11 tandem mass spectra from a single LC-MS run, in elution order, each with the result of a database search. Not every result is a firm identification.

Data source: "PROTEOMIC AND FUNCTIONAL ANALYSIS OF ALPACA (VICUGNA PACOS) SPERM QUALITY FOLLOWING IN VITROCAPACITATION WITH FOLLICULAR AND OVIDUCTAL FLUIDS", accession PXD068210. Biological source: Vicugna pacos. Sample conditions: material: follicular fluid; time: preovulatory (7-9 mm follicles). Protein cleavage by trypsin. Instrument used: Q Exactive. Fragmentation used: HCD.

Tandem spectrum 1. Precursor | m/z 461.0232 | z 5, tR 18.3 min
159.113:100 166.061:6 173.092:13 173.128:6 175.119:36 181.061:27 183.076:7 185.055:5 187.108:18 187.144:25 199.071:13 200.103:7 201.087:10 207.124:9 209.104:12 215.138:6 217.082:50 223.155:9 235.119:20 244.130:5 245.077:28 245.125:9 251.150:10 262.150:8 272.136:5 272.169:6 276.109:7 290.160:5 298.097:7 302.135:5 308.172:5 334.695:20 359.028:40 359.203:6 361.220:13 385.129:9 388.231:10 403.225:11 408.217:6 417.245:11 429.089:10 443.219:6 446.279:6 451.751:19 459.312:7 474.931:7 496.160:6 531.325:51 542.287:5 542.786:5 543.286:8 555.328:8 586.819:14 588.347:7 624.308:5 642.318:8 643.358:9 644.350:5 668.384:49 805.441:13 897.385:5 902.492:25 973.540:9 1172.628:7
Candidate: SVDEAESC(cam)HLAQAPHHAVVSR at M+1 - 0.99
Monoisotopic mass: 2299.0764 Da | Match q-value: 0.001
Assigned peaks:
159.113 → a2
173.092 → EA-CO internal
175.119 → y1
183.076 → EA-H2O internal
187.108 → b2
199.071 → ES-H2O internal
200.103 → AQ internal
201.087 → EA internal
207.124 → PH-CO internal
209.104 → HA internal
217.082 → ES internal
223.155 → HL-CO internal
235.119 → PH internal
245.077 → DE internal
245.125 → y2-NH3
251.150 → HL internal
262.150 → y2
298.097 → C(cam)H internal
302.135 → b3
308.172 → HAV internal
334.695 → y6²⁺
361.220 → y3
385.129 → SC(cam)H internal
403.225 → y7²⁺
451.751 → y8²⁺
474.931 → y13³⁺
531.325 → y5
542.287 → PHHAV internal
542.786 → y10-NH3²⁺
543.286 → y10-NH3²⁺ M+1
586.819 → y11²⁺
643.358 → y12²⁺
668.384 → y6
805.441 → y7
902.492 → y8
973.540 → y9
1172.628 → y11

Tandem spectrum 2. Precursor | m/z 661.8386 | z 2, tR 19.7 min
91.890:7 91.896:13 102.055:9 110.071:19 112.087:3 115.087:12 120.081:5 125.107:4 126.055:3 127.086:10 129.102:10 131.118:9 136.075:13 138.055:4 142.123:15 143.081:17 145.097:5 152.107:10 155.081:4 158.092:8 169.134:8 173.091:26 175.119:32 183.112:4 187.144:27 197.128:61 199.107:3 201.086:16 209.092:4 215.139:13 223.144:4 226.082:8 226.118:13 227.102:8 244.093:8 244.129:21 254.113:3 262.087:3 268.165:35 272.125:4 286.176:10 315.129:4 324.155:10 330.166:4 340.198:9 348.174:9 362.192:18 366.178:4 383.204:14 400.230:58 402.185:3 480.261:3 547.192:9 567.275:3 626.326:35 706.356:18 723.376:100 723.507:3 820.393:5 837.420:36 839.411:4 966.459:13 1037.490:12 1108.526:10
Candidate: LTAAENPPQ(deam)PQR - 0.98
Monoisotopic mass: 1321.6626 Da | Error: +0.0 ppm | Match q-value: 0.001
Assigned peaks:
102.055 → immonium E
112.087 → immonium R-NH3
115.087 → AA-CO internal
143.081 → AA internal
145.097 → TA-CO internal
155.081 → TA-H2O internal
158.092 → y1-NH3
173.091 → TA internal
175.119 → y1
187.144 → a2
197.128 → b2-H2O
199.107 → PQ(deam)-CO internal
201.086 → AE internal
215.139 → b2
226.082 → EN-H2O internal
226.118 → PQ internal
227.102 → PQ(deam) internal
244.093 → EN internal
244.129 → TAA internal
254.113 → AAE-H2O internal
268.165 → b3-H2O
272.125 → AAE internal
286.176 → b3
315.129 → AEN internal
324.155 → PPQ(deam) internal
362.192 → y6²⁺
383.204 → y3-NH3
400.230 → y3
626.326 → y5
706.356 → y6-NH3
723.376 → y6
820.393 → y7-NH3
837.420 → y7
966.459 → y8
1037.490 → y9
1108.526 → y10

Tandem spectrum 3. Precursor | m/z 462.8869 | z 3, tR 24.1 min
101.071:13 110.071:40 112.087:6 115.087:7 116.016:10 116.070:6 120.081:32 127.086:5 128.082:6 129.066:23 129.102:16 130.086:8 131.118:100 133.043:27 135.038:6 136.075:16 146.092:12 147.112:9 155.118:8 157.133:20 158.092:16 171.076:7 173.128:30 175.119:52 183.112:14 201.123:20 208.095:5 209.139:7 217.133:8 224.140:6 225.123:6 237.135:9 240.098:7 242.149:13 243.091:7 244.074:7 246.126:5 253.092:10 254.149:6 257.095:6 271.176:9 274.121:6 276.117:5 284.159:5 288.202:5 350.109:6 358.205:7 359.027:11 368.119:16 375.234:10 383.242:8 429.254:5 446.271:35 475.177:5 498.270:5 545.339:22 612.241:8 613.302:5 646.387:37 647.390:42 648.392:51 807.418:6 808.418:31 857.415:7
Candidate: LQQC(cam)PFDDHVK - 0.90
Monoisotopic mass: 1385.6398 Da | Error: -0.7 ppm | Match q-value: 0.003
Assigned peaks:
101.071 → immonium Q
110.071 → immonium H
120.081 → immonium F
129.102 → y1-H2O
130.086 → y1-NH3
133.043 → immonium C(cam)
147.112 → y1
224.140 → b2-H2O
225.123 → b2-NH3
242.149 → b2
383.242 → y3
498.270 → y4
613.302 → y5
857.415 → y7

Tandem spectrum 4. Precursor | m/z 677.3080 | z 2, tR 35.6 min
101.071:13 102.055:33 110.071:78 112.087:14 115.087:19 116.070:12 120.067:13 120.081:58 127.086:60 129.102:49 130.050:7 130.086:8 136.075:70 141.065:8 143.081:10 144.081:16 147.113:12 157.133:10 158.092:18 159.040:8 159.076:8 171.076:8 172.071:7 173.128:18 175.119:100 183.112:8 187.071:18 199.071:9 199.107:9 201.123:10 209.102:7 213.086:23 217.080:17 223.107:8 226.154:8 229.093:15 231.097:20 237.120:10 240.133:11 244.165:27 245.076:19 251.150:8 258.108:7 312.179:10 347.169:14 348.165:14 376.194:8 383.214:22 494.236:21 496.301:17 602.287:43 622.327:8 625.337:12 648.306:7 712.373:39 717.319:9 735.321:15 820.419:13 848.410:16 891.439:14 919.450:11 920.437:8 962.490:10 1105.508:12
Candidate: unidentified

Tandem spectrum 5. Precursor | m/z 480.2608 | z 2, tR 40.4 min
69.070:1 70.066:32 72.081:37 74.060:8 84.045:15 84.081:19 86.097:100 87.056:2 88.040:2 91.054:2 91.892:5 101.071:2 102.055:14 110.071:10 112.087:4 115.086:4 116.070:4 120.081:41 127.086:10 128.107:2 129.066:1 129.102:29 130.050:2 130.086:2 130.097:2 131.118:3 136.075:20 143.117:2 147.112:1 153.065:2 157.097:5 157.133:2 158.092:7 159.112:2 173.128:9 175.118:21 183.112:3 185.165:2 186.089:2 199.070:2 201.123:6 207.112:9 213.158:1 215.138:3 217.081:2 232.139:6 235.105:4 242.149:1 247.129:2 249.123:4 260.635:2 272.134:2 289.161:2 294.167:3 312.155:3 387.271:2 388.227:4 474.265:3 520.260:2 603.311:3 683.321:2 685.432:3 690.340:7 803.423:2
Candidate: GVLSEIEGR - 0.80
Assigned peaks:
72.081 → immonium V
84.045 → immonium E-H2O
86.097 → immonium L/I
102.055 → immonium E
112.087 → immonium R-NH3
129.102 → a2
157.097 → b2
158.092 → y1-NH3
173.128 → LS-CO internal
175.118 → y1
183.112 → LS-H2O internal
185.165 → VL-CO internal
199.070 → SE-H2O internal
201.123 → LS internal
213.158 → VL internal
217.081 → SE internal
232.139 → y2
474.265 → y4
603.311 → y5
690.340 → y6
803.423 → y7

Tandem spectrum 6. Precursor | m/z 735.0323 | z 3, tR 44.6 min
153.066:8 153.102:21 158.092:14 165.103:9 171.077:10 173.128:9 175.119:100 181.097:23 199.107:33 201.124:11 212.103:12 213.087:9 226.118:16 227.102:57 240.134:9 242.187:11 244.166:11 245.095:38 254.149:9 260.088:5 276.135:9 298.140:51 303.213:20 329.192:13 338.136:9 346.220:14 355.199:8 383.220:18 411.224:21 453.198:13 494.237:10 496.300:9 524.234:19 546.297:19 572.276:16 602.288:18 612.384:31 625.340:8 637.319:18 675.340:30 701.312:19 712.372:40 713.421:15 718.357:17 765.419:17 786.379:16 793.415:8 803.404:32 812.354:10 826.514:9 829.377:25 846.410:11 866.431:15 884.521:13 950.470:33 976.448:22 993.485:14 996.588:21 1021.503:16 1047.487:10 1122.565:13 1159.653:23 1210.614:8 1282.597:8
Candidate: no peptide assigned

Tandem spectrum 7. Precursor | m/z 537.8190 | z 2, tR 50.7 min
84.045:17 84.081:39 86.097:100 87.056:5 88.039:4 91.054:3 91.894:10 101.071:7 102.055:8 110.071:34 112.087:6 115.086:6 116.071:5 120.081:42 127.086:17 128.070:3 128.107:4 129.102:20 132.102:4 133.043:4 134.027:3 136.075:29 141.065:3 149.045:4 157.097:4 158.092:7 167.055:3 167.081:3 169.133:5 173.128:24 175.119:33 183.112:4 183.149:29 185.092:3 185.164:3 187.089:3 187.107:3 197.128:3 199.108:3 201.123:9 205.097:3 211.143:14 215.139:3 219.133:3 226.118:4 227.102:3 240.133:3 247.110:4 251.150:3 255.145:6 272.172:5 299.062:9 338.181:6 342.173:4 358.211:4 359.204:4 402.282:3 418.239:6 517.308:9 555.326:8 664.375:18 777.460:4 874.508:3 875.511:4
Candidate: SLPLFVGSVR - 0.99
Monoisotopic mass: 1073.6233 Da | Error: +0.1 ppm | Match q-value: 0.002
Assigned peaks:
86.097 → immonium L/I
112.087 → immonium R-NH3
120.081 → immonium F
158.092 → y1-NH3
173.128 → a2
175.119 → y1
183.112 → b2-H2O
201.123 → b2
358.211 → PLF internal
418.239 → y4
517.308 → y5
664.375 → y6
777.460 → y7
874.508 → y8
875.511 → y8 M+1

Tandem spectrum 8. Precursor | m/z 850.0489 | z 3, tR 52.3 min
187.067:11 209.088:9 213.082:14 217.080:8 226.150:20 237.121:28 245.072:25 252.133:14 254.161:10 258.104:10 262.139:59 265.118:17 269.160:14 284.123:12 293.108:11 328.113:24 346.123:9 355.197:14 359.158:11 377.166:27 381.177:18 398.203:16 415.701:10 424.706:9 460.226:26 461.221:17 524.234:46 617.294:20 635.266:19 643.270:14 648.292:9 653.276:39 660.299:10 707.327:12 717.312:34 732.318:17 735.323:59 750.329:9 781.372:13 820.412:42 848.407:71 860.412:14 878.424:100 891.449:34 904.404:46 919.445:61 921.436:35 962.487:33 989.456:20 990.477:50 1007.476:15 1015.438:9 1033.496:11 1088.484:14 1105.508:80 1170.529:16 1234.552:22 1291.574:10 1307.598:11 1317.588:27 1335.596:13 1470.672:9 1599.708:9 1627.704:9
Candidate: RPC(cam)FSSLAADETYEPK(carb)EFDDK - 0.70
Assigned peaks:
237.121 → TY-CO internal
254.161 → b2
262.139 → y2
265.118 → TY internal
269.160 → PK(carb) internal
328.113 → DET-H2O internal
346.123 → DET internal
359.158 → y3-H2O
377.166 → y3
398.203 → EPK(carb) internal
415.701 → b7-H2O²⁺
424.706 → b7²⁺
460.226 → b8²⁺
461.221 → y7²⁺
524.234 → y4
635.266 → y5-H2O
648.292 → b5
653.276 → y5
660.299 → PK(carb)EFD internal
707.327 → a6
717.312 → b6-H2O
735.323 → b6
820.412 → a7
848.407 → b7
891.449 → a8
904.404 → y7-NH3
919.445 → b8
921.436 → y7
962.487 → a9
990.477 → b9
1088.484 → b10-NH3
1105.508 → b10
1234.552 → b11
1307.598 → a12
1317.588 → b12-H2O
1335.596 → b12
1599.708 → a14
1627.704 → b14

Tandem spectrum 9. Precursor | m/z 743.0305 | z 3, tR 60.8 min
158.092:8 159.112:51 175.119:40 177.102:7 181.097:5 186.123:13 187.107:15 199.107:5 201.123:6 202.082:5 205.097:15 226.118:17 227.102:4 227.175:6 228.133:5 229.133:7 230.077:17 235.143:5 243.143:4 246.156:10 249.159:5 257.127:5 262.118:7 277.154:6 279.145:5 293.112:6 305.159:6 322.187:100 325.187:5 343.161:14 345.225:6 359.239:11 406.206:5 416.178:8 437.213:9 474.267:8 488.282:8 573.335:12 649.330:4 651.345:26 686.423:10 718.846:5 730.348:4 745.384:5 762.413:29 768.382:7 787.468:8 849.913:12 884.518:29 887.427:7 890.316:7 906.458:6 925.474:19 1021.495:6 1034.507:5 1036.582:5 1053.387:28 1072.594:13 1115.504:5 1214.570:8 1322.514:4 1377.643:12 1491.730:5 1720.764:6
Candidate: SVNDLYVQQQ(deam)FPVRDDFR - 0.30 / SVNDLYVQ(deam)QQFPVRDDFR - 0.30 / SVNDLYVQQ(deam)QFPVRDDFR - 0.30
Positional isomers that this scan does not fully resolve.
Assigned peaks (first sequence):
158.092 → y1-NH3
159.112 → a2
175.119 → y1
187.107 → b2
305.159 → y2-NH3
322.187 → y2
343.161 → NDL internal
416.178 → b4
437.213 → y3
718.846 → y11²⁺
730.348 → PVRDDF internal
768.382 → y12²⁺
849.913 → y13²⁺
887.427 → y7-NH3
906.458 → y14²⁺
1034.507 → y8-NH3

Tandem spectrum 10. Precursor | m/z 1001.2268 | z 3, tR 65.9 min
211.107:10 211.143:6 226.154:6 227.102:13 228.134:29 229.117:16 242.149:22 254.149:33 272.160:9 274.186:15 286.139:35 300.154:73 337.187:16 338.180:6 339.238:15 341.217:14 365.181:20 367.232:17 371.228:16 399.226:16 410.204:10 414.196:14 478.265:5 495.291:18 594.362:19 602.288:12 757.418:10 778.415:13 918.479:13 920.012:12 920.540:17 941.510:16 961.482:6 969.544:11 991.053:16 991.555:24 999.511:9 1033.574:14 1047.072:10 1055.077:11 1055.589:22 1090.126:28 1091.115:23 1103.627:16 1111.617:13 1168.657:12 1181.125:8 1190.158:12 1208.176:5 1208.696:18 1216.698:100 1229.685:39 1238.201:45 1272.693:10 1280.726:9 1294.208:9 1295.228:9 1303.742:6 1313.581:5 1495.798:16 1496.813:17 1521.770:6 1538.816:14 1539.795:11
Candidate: IGEVQPGVLQVVNLPIVERPVC(cam)K(carb)ASTR - 0.35
Assigned peaks:
254.149 → PGV internal
272.160 → a3
286.139 → GEV internal
300.154 → b3
341.217 → VLQ internal
367.232 → PGVL internal
371.228 → a4
399.226 → b4
414.196 → GEVQ internal
495.291 → PGVLQ internal
778.415 → y13²⁺
941.510 → y16²⁺
961.482 → y8
991.053 → y17²⁺
991.555 → y17²⁺ M+1
1055.077 → y18²⁺
1111.617 → y19²⁺
1190.158 → b22-H2O²⁺
1229.685 → y22-NH3²⁺
1238.201 → y22²⁺
1538.816 → y13-NH3

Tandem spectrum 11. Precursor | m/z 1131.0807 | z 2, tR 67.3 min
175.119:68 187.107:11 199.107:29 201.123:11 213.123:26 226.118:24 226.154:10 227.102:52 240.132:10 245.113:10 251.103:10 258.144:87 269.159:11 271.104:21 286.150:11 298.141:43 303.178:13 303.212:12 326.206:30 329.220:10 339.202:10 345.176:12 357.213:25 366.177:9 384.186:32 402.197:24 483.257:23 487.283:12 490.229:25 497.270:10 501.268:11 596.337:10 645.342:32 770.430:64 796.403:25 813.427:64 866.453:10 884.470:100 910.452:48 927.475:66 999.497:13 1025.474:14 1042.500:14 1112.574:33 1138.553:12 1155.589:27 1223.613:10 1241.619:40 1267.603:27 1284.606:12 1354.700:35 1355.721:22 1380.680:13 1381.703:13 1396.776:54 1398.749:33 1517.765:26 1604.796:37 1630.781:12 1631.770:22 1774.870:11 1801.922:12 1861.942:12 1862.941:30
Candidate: no confident match